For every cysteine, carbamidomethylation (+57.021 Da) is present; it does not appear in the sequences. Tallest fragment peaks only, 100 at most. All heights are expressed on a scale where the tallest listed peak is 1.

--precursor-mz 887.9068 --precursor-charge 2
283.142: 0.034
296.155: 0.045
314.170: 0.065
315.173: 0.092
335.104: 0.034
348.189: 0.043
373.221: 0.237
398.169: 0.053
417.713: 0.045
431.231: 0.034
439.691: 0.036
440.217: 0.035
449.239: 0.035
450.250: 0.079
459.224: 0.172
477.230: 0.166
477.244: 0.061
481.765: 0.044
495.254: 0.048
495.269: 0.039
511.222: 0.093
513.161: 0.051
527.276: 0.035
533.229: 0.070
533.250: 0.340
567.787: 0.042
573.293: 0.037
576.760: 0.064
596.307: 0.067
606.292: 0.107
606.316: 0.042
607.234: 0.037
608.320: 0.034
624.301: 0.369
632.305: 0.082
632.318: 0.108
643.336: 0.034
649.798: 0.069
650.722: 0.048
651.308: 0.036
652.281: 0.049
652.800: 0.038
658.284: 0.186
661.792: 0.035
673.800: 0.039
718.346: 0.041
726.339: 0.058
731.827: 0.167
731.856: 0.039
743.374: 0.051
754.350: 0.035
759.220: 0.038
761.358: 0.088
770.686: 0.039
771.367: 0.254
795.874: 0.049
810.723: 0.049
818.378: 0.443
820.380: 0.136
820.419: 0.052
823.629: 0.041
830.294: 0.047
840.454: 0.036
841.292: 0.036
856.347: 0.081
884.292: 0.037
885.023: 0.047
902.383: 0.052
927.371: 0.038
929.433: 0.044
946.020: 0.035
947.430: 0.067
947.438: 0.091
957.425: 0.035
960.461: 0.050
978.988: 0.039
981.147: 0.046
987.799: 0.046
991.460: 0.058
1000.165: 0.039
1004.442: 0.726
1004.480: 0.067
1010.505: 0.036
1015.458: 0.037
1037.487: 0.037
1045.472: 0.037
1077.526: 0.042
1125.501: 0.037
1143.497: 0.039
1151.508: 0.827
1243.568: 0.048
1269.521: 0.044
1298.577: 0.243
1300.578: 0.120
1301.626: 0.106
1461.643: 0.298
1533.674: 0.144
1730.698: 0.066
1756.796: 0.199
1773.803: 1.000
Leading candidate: EIAYFFGEGEVCPRT
Confidence in the match: confident
Modified residues: only the fixed ones; Chemical formula: C80H115N19O25S; Monoisotopic mass: 1773.8032 Da; Cleavages seen: 10 of 14; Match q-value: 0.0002; Species: Escherichia coli; Termini: one end was not made by the enzyme; Order not shown by the fragments: E1-A3, P13-T15
Identified fragments:
1151.508,y10+
1004.442,y9+
818.378,y7+
624.301,b5+
533.250,y4+
1461.643,y12+
771.367,b6+
1298.577,y11+
373.221,y3+
459.224,b4-H2O+
477.230,b4+
632.318,y5+
606.292,b5-H2O+
761.358,y6+
649.798,y11++
596.307,a5+
947.430,y8+
314.170,b3+
743.374,a6+
929.433,a8+
348.189,internal IAY
1143.497,b10+
449.239,a4+
957.425,b8+

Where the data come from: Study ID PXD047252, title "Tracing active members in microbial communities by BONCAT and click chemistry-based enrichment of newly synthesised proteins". The study's record names Saccharomyces cerevisiae and Escherichia coli str. K-12 substr. W3110. The study develops a workflow to enrich newly synthesised proteins labelled by BONCAT (azidohomoalanine) using click chemistry and streptavidin affinity capture for metaproteomics. It was tested on a mixture of AHA-labelled E. coli shifted from glucose to lactose and unlabelled yeast. It was then applied to a laboratory biogas reactor community shifted from glucose to ethanol. The sample: extract: newly synthesised protein eluate (amino acid-blocked streptavidin beads). Protease for the digest: trypsin. The instrument in this experiment was Bruker Daltonics timsTOF series.